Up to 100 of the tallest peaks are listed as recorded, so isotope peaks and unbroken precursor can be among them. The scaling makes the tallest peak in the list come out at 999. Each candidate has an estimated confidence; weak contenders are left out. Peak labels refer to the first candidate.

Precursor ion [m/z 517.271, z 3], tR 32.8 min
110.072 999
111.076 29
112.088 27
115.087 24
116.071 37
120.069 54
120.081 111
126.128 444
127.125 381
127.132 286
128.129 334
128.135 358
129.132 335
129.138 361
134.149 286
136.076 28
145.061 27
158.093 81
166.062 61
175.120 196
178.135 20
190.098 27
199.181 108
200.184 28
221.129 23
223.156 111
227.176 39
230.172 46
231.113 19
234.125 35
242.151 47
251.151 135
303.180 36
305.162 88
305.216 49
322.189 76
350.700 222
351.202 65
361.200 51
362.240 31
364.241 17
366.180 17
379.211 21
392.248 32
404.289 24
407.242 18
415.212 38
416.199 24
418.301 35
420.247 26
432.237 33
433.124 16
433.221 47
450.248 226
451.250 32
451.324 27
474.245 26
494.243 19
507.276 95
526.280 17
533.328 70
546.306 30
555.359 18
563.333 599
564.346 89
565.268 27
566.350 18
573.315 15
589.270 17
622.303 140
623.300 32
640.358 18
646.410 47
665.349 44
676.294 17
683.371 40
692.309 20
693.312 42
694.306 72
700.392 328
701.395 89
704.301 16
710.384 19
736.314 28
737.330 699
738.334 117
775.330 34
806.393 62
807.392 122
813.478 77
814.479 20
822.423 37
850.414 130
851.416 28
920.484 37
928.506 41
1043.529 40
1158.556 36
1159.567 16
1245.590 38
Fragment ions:
- y1 +R, 175.12
- y2 +F, 322.19
- y3 +Q, 450.25
- y4 +L, 563.33
- y5 +H, 700.39
- y5++, 350.70
- y6 +I, 813.48
- y6++, 407.24
- y7 +D, 928.51
- y8 +D, 1043.53
- y9 +D, 1158.56
- b1 +[TMTpro]-S, 392.25
- b2 +D, 507.28
- b3 +D, 622.30
- b4 +D, 737.33
- b5 +I, 850.41
- b6++ +H, 494.24
- y1-NH3, 158.09
- y2-NH3, 305.16
- y3-H2O, 432.24
- y3-NH3, 433.22
- y4-NH3, 546.31
- y5-NH3, 683.37
- a5, 822.42
- int. IH-CO, 223.16
- int. LQ, 242.15
- int. IH, 251.15
- int. DIH, 366.18
- int. HLQ, 379.21
- int. HLQF, 526.28
- imm(H), 110.07
- imm(R-NH3), 112.09
- imm(F), 120.08
- intact tag, 305.22
- reporter ion, 126.13
- reporter ion, 127.13
- reporter ion, 127.13
- reporter ion, 128.13
- reporter ion, 128.14
- reporter ion, 129.13
- reporter ion, 129.14
- reporter ion, 134.15
- imm(H) iso1, 111.08
- y5++ iso1, 351.20
- y3 iso1, 451.25
- y5 iso1, 701.40
- b4 iso1, 738.33
- y6 iso1, 814.48
- b5 iso1, 851.42
- y9 iso1, 1159.57
Best hit: [TMTpro]-SDDDIHLQFR
Reliability: 99%
Elemental formula: C61[13C]7H105N17[15N]2O22; Monoisotopic mass: 1548.7857 Da; Share of listed intensity explained: 81%; Bonds covered: 9 of 9; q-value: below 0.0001; From protein: Protein N-terminal glutamine amidohydrolase (Ntaq1, Q80WB5); Residues: 120-129; Organism: Mus musculus; Observed mass: 1548.791 Da

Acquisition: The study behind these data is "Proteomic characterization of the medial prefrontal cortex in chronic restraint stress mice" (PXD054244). Sample from Mus musculus. Sample details: material: medial prefrontal cortex. Proteolytic enzyme: trypsin. Analysis was carried out on Orbitrap Fusion Lumos.